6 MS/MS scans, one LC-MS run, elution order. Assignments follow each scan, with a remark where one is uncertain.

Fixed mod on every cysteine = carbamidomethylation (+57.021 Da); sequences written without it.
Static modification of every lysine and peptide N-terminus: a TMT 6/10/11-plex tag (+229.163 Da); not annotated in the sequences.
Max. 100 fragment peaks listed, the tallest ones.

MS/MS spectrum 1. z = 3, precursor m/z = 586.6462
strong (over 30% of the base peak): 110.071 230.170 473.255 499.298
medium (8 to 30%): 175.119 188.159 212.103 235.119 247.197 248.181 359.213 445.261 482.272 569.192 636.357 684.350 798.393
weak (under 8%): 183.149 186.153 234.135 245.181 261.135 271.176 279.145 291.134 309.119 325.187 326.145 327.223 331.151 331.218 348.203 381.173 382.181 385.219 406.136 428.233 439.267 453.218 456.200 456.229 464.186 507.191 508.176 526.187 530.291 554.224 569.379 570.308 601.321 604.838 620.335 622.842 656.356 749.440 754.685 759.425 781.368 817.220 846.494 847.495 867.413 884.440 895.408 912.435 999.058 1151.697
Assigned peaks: y1 +R 175.12; y4 +PNL 499.30; y5 +H 636.36; y6 +I 749.44; y7 +P 846.49; b1 +E 359.21; b2 +N 473.26; b3 +P 570.31; b4 +N 684.35; b5 +N 798.39; b6 +N 912.44; y2-NH3 271.18; y3-NH3 385.22; y4-NH3 482.27; b2-NH3 456.23; b5-NH3 781.37; b6-NH3 895.41; a1 331.22; a2 445.26; a4 656.36; a6 884.44; int(NP) 212.10; int(HP) 235.12; int(NPI) 325.19; int(NPN) 326.15; int(PIH) 348.20; immonium H 110.07; cleaved tag 230.17
Leading candidate: ENPNNNPIHPNLR (99%)
Modifications: only the fixed ones
Monoisotopic mass: 1756.9172 Da
Backbone bonds with an ion: 10 of 12

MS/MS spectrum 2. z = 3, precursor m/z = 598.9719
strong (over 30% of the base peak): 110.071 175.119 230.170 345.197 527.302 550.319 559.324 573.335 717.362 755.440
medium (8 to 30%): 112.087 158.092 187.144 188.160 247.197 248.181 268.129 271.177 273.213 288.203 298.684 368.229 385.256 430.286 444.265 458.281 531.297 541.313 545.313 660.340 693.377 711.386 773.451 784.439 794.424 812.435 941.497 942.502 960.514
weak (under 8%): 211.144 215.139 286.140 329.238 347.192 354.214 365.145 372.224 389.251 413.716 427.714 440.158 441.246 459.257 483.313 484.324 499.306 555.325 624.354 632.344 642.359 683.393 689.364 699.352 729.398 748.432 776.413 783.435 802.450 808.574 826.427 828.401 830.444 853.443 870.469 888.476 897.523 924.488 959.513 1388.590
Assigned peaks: y1 +R 175.12; y2 +I 288.20; y3 +P 385.26; y4 +V 484.32; y6 +Y(+79.97)T 828.40; b1 +V 329.24; b2 +D 444.27; b3 +S 531.30; b4 +E 660.34; b5 +G 717.36; b6++ +H 427.71; y1-NH3 158.09; y2-NH3 271.18; y3-NH3 368.23; b5-H2O 699.35; a4 632.34; a5 689.36; immonium H 110.07; immonium R-NH3 112.09; cleaved tag 230.17
Leading candidate: VDSEGHLY(+79.97)TVPIR (95%)
Modifications: phosphorylation on Y8
Monoisotopic mass: 1793.8916 Da
Backbone bonds with an ion: 11 of 12
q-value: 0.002

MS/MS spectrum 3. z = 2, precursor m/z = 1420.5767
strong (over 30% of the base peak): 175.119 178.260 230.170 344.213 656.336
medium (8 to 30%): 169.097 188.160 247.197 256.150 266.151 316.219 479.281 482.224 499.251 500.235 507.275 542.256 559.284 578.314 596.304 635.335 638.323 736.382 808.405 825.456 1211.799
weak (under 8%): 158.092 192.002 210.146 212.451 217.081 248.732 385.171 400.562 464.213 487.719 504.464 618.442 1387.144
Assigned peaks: y1 +R 175.12; y5 559.28; y6 +P 656.34; b1 +N 344.21; b2 +Y 507.28; b3 +A 578.31; b4 +G 635.34; y1-NH3 158.09; y5-NH3 542.26; y6-H2O 638.32; a1 316.22; a2 479.28; int(PA) 169.10; int(TD) 217.08; int(PPA) 266.15; int(PATD) 385.17; int(PPATD) 482.22; cleaved tag 230.17
Leading candidate: NYAGEEEEEGSGSS(+79.97)EGFDPPATDR at M+1 (30%); else NYAGEEEEEGS(+79.97)GSSEGFDPPATDR at M+1 (30%); else NYAGEEEEEGSGS(+79.97)SEGFDPPATDR at M+1 (30%)
The doubt is over which residue is modified.

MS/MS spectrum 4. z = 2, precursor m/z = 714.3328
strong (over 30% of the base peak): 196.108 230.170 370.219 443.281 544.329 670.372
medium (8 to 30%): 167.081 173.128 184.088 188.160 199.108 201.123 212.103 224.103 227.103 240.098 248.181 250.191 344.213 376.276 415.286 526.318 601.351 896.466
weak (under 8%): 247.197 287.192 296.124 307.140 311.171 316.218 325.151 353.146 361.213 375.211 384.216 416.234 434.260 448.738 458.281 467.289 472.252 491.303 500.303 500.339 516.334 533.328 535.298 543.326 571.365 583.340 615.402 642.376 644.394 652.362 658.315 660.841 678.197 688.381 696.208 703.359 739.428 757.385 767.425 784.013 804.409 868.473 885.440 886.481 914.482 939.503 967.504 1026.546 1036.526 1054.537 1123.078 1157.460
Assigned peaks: b1 +G 287.19; b2 +G 344.21; b3 +V 443.28; b4 +T 544.33; b5 +G 601.35; b4-H2O 526.32; b5-H2O 583.34; b6-H3PO4 670.37; b7-H3PO4 767.43; b8-H3PO4 896.47; b9-H3PO4 967.50; b10-H3PO4 1054.54; a2 316.22; a3 415.29; a4 516.33; cleaved tag 230.17
Leading candidate: GGVTGS(+79.97)PEASISG (70%); else GGVTGSPEAS(+79.97)ISG (25%)
The doubt is over which residue is modified.

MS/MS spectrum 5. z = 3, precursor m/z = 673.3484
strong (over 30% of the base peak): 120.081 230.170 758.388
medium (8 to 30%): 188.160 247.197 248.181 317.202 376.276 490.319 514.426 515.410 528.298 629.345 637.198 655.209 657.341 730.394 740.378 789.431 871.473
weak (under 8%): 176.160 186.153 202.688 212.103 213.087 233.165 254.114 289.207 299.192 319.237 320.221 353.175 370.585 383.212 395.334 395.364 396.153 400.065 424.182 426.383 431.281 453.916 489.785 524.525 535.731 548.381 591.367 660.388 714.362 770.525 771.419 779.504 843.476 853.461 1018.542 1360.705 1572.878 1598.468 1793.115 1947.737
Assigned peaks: y1 +K 376.28; y2 +N 490.32; y3 +T 591.37; b1 +S 317.20; b3 +PN 528.30; b4 +E 657.34; b5 +T 758.39; b6 +L 871.47; b7 +F 1018.54; y4-H3PO4 660.39; y5-H3PO4 789.43; b5-H2O 740.38; b6-H2O 853.46; a1 289.21; a4 629.35; a5 730.39; a6 843.48; int(PN) 212.10; immonium F 120.08; cleaved tag 230.17
Leading candidate: SPNETLFLES(+79.97)TNK (98%)
Modifications: phosphorylation on S10
Monoisotopic mass: 2017.0175 Da
Backbone bonds with an ion: 9 of 12
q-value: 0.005

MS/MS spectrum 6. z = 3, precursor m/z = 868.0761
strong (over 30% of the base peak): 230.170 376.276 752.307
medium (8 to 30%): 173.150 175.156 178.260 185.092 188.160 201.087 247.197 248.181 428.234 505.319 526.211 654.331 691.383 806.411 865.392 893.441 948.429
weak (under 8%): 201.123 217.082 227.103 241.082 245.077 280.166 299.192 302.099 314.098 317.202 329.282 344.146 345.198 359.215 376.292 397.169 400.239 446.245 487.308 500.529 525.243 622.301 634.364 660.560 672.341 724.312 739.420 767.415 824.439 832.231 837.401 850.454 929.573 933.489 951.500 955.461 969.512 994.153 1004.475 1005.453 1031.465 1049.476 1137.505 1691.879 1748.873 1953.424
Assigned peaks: y1 +K 376.28; y2 +E 505.32; y3 +E 634.36; y4 +G 691.38; y5 +N(+0.98) 806.41; y6 +S 893.44; y8 +DE 1137.51; b1 +S(+79.97) 397.17; b2 +E 526.21; b4 +PE 752.31; b5 +L 865.39; y2-H2O 487.31; y7-H2O 1004.48; y7-NH3 1005.45; b2-H3PO4 428.23; b4-H3PO4 654.33; b5-H3PO4 767.42; b6-H2O 948.43; b7-H3PO4 969.51; b7-H2O 1049.48; a4 724.31; a5 837.40; int(AE) 201.09; int(TV) 201.12; int(ES) 217.08; int(EP) 227.10; int(DE) 245.08; int(N(+0.98)GE) 302.10; int(EVD) 344.15; cleaved tag 230.17
Leading candidate: S(+79.97)EPELTTVAEVDESN(+0.98)GEEK (90%)
Modifications: phosphorylation on S1 and deamidation on N15
Monoisotopic mass: 2601.1988 Da
Backbone bonds with an ion: 11 of 18

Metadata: In terms of species, the sample is from Homo sapiens. The study asks how the orphan receptor GPR146 shapes protein abundance and phosphorylation signalling in human SGBS preadipocytes. Control and GPR146 knockdown cells (three replicates each) were multiplexed with TMT6plex and analysed as total proteome input and as TiO2-enriched phosphopeptides, each fractionated by high-pH reversed phase. Sample conditions: strain: SGBS; material: preadipocyte cells; extract: TiO2-enriched phosphopeptides; multiplexed conditions: control and GPR146 knockdown, 3 replicates each. Digestion enzyme: trypsin. Acquisition: HCD on Orbitrap Fusion Lumos.